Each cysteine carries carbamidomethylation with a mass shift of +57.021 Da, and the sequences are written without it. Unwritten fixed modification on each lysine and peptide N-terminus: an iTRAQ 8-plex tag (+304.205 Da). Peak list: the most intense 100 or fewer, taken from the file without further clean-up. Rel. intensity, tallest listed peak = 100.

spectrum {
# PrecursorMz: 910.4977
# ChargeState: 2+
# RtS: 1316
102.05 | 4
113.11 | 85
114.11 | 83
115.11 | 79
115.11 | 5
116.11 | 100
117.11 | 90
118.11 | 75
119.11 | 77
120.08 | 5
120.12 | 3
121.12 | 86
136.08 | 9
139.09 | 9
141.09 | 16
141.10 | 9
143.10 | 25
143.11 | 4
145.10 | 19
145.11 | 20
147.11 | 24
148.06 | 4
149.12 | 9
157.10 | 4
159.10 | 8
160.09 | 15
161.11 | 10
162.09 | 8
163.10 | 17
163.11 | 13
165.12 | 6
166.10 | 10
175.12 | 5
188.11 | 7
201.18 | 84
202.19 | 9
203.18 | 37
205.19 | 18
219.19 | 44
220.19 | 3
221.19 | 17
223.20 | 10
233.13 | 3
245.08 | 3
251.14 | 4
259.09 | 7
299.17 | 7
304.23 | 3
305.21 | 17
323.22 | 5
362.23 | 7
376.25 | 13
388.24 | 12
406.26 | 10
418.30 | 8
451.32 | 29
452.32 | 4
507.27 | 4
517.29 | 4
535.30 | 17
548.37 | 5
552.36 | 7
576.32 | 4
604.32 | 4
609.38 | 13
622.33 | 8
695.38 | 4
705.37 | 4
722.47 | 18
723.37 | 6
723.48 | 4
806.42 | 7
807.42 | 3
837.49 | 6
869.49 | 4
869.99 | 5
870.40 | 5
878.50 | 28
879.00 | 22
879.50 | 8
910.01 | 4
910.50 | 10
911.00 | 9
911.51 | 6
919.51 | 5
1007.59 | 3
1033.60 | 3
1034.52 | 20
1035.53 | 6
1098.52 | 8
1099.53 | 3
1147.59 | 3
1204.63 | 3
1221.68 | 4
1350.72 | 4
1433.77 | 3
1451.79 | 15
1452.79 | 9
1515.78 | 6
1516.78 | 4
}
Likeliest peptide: TESTM(+15.99)LDLGTK
Assignment confidence: very high, 99%
Formula: C63[13C]14H134N18[15N]2O27S | Monoisotopic mass: 1818.9858 Da | Mass error: -2.7 ppm | Share of listed intensity explained: 58% | Backbone bonds with an ion: 9 of 10 | Protein match: Thioredoxin domain-containing protein (MAE_59730, B0JJ87) | Organism: Microcystis aeruginosa | Order taken from the database: T4-M5
Assigned peaks:
mz,ion
116.11,reporter
117.11,reporter
121.12,reporter
113.11,reporter
114.11,reporter
115.11,reporter
119.11,reporter
118.11,reporter
451.32,y1
878.50,precursor-64^2
879.00,precursor-64^2+i
1034.52,b7-64
722.47,y4
535.30,b2
305.21,intact tag
609.38,y3
406.26,b1
622.33,b3
879.50,precursor-64^2+2i
1098.52,b7
552.36,y2
806.42,b5-64
837.49,y5
1035.53,b7-64+i
870.40,b5
115.11,reporter
517.29,b2-18
452.32,y1+i
604.32,b3-18
102.05,E immonium
705.37,b4-18
723.48,y4+i
1204.63,b9-64
1099.53,b7+i
120.12,reporter
807.42,b5-64+i

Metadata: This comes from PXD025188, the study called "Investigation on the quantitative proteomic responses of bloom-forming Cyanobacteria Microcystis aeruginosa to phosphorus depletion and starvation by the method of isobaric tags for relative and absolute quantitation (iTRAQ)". Biological source: Microcystis aeruginosa. Sample conditions: strain: FACHB-905; material: cells; medium: BG-11 with varied phosphorus; time: 7 days; mixed conditions: phosphorus 5.4 mg/L (2 replicates), 0.054 mg/L (3 replicates), 0 mg/L (3 replicates); fraction: SCX fraction 5. Proteolysis was carried out with trypsin. The instrument was Q Exactive HF, and the fragmentation method was HCD.